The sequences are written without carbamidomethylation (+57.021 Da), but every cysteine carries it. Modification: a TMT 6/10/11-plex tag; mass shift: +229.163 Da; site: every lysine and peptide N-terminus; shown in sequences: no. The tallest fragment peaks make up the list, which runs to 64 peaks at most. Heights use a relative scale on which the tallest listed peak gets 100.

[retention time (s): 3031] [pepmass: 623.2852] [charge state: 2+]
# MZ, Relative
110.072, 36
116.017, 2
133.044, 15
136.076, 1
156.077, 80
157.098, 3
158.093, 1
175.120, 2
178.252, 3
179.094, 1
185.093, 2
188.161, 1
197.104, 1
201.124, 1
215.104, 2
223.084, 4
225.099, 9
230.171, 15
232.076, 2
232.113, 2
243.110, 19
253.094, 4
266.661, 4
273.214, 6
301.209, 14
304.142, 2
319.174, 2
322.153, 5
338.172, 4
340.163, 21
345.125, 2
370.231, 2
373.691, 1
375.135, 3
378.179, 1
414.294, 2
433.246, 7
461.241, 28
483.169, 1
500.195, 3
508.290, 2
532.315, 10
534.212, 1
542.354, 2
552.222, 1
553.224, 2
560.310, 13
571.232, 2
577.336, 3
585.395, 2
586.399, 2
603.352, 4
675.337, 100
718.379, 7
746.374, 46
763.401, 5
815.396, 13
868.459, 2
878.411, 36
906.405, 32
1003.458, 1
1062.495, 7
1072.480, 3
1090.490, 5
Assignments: H immonium (110.072), C(cam) immonium (133.044), y(1) (156.077), PS-CO internal (157.098), PS internal (185.093), VD internal (215.104), y(2)-H2O (225.099), cleaved tag (230.171), AC internal (232.076), y(2) (243.110), a(1) (273.214), b(1) (301.209), y(3)-H2O (322.153), y(3) (340.163), CPS internal (345.125), CVD internal (375.135), a(2) (433.246), b(2) (461.241), y(4) (500.195), a(3) (532.315), y(5)-H2O (553.224), b(3) (560.310), y(5) (571.232), b(4) (675.337), a(5) (718.379), b(5) (746.374), a(6) (878.411), b(6) (906.405), b(7) (1003.458), a(8) (1062.495), b(8)-H2O (1072.480), b(8) (1090.490)
Best match: ACVDACPSH
Estimated confidence: confident, 99%
Mods: only the fixed ones | Precursor error: +6.2 ppm | Explained intensity: 87% | Bond coverage: 8 of 8 | Protein: Rubrerythrin (Dhaf_2235, B8FSQ7) | Cleavage: one end was not made by the enzyme

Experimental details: The material is from Desulfitobacterium hafniense DCB-2. The sample: strain: DCB-2; material: cells; extract: OFF-Gel peptide fraction; fraction: 05. Protein cleavage by trypsin. Tandem mass spectra were obtained on Orbitrap Fusion Lumos by means of HCD fragmentation.